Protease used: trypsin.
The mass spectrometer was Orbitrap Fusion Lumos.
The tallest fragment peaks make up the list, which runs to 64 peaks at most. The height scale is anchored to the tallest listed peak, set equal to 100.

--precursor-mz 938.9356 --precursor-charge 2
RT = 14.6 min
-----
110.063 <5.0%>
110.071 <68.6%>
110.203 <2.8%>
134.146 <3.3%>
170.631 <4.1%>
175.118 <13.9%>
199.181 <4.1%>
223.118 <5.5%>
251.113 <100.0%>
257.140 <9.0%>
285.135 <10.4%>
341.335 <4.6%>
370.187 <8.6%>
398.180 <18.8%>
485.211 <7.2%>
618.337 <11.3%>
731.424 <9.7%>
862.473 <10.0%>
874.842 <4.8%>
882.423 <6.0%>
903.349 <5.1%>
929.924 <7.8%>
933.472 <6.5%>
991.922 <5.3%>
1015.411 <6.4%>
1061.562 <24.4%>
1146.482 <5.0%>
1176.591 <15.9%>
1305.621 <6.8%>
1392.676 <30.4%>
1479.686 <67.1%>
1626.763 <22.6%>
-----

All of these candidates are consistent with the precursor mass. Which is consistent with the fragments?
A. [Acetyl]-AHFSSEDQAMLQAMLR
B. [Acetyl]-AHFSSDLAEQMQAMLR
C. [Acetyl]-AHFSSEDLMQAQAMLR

It is A, [Acetyl]-AHFSSEDQAMLQAMLR. Matched b and y ions: 15 for A, 10 for B and 12 for C.

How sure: 0.99
Annotated peaks: 110.071 immonium H; 175.118 y1; 223.118 a2; 251.113 b2; 257.140 int HF-CO; 285.135 int HF; 370.187 a3; 398.180 b3; 485.211 b4; 618.337 y5; 731.424 y6; 862.473 y7; 882.423 y15++; 929.924 precursor-H2O++; 1015.411 b9; 1061.562 y9; 1176.591 y10; 1305.621 y11; 1392.676 y12; 1479.686 y13; 1626.763 y14